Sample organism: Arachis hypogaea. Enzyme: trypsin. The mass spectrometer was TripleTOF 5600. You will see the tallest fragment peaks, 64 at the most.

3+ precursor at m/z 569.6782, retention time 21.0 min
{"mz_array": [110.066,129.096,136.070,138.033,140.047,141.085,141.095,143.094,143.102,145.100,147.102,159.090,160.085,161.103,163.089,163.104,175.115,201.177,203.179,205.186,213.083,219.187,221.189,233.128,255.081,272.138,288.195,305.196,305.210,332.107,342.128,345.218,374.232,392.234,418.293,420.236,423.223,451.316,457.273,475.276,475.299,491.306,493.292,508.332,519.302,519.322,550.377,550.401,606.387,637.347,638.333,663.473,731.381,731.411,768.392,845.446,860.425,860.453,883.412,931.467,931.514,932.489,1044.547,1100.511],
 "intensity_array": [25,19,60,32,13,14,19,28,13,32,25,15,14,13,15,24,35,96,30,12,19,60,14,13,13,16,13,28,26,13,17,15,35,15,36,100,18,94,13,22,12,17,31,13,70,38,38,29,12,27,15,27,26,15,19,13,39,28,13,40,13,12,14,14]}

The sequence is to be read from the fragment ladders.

At charge 3+, a precursor m/z of 569.6782 gives a neutral mass of 1706.013 Da.

y ladder as read from the C-terminus, with water plus a proton (19.018) as the base:
y1 451.316: +432.298 = K(+304.21)
y2 550.377: +99.061 = V
y3 663.473: +113.096 = L/I
MH+ - last y ion: 1043.55 = a gap that this step does not resolve

From the N-terminus, the b series, with one proton (1.007) as its origin:
b1 420.236: +419.229 = D with the terminal +304.21
b2 519.302: +99.066 = V
b4 731.381: +212.079 = a gap consistent with D + P
b5 860.425: +129.044 = E
b6 931.467: +71.042 = A
b7 1044.547: +113.080 = L/I
Delta (MH+ - H2O - last b): 644.46 = a gap that this step does not resolve

These steps get as far as (itraq8)-DV[gap 212.079]EALLVK(itraq8), leaving the gaps open. L is written for L/I.

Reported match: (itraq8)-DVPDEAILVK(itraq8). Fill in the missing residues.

212.079 Da is PD, whose residues add up to 212.080.
Calculated mass 1706.008 Da; observed 1706.013 Da.

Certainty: near certain
Interpreted peaks: y1 = 451.316, y2 = 550.377, y3 = 663.473, b1 = 420.236, b2 = 519.302, b4 = 731.381, b5 = 860.425, b6 = 931.467, b7 = 1044.547, a2 = 491.306, int. PDE = 342.128, intact tag = 305.210